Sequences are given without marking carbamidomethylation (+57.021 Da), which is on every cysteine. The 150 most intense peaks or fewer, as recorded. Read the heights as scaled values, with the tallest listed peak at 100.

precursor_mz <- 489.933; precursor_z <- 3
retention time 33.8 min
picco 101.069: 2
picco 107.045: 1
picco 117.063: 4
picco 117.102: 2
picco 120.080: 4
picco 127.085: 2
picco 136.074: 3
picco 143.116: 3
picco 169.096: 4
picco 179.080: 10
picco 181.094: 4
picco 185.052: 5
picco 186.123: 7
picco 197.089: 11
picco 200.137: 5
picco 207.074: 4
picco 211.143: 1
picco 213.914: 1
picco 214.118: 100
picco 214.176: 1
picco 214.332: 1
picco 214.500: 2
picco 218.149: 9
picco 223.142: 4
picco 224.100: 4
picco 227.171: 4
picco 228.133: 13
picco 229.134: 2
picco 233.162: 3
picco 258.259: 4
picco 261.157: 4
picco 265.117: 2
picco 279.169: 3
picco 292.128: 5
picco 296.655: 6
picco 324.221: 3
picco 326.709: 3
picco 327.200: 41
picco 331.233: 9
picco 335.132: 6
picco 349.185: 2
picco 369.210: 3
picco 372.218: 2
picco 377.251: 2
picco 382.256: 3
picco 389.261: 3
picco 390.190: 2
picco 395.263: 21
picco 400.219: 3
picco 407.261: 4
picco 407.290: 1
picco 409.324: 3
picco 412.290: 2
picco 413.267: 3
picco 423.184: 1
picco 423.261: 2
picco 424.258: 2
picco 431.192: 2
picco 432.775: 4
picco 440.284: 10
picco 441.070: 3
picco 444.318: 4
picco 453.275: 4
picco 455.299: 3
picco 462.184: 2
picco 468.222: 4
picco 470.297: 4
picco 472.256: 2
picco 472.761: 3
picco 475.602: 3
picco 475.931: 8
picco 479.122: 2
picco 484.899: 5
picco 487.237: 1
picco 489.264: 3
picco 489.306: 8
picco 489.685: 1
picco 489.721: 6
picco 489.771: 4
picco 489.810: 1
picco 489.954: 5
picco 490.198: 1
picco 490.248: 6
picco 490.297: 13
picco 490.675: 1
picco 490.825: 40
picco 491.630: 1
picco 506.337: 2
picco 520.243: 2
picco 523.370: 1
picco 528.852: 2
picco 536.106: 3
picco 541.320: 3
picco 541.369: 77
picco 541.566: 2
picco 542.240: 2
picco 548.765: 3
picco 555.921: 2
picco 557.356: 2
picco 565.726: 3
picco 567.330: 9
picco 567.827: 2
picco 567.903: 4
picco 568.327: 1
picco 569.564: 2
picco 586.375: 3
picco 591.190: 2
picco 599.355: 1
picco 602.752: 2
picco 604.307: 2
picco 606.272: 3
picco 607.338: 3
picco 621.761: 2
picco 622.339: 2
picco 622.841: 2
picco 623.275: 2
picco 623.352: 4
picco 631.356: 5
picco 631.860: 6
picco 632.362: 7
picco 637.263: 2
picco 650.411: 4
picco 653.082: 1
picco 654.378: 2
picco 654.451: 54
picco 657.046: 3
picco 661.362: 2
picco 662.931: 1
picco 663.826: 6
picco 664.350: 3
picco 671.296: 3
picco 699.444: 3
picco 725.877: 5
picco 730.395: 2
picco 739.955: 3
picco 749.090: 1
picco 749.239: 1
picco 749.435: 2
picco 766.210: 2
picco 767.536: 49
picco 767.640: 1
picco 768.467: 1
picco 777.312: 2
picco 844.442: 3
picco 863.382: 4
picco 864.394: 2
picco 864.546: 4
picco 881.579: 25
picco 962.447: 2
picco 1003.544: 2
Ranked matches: none found

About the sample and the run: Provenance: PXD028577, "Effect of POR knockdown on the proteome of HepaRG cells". Derived from Homo sapiens. Experimental condition: strain: HepaRG; material: differentiated HepaRG cells. Enzyme: trypsin. Mass spectrometer: 6550 iFunnel Q-TOF LC/MS.